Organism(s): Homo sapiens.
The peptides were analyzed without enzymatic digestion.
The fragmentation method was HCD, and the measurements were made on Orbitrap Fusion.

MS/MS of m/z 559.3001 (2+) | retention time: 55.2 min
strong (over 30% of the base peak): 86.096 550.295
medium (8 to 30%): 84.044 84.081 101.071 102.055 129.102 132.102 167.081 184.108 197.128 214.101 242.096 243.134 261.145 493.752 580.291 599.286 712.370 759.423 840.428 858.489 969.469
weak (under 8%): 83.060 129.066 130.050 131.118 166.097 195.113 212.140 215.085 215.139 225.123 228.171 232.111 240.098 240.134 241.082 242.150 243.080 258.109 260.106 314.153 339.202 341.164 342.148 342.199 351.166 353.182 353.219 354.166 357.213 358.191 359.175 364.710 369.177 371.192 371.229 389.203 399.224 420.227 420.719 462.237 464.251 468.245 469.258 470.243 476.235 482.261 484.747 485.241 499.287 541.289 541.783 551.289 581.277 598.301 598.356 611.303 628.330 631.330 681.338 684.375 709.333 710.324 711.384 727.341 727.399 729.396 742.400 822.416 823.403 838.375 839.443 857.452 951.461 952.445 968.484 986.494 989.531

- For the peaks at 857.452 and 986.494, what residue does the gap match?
  Observed difference: 129.042. Matching residue: glutamate (E). Residue mass: 129.043.

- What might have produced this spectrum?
  QMVKELQEI - very strong, 99%

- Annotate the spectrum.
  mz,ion
550.295,prec-H2O 2+
86.096,imm. L/I
243.134,y2-H2O
84.044,imm. E-H2O
132.102,y1
840.428,b7-NH3
84.081,imm. K-NH3
712.370,b6-NH3
493.752,b8 2+
242.096,b2-H2O
969.469,b8-NH3
101.071,a1
599.286,b5-NH3
102.055,imm. E
858.489,y7
759.423,y6
261.145,y2
485.241,b8-NH3 2+
341.164,b3-H2O
484.747,b8-H2O 2+
371.192,y3-H2O
260.106,b2
857.452,b7
729.396,b6
232.111,a2
389.203,y3
359.175,b3
839.443,b7-H2O
258.109,int QE
342.148,b3-NH3
242.150,int LQ
228.171,int VK
499.287,int KELQ
711.384,b6-H2O
598.301,b5-H2O
986.494,b8
371.229,int KEL
470.243,b4-NH3
469.258,b4-H2O
243.080,b2-NH3
339.202,int VKE-H2O
968.484,b8-H2O
420.719,b7-NH3 2+
742.400,y6-NH3
240.098,int QE-H2O
631.330,y5
357.213,int VKE
420.227,b7-H2O 2+
989.531,y8
353.219,int KEL-H2O

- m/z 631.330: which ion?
  m/z 631.330: y5, the last 5 residues (ELQEI), charge 1+.

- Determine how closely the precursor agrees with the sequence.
  m/z (calc) = 559.2997; error = +0.7 ppm.

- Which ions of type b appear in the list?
  b2, b3, b6, b7 and b8.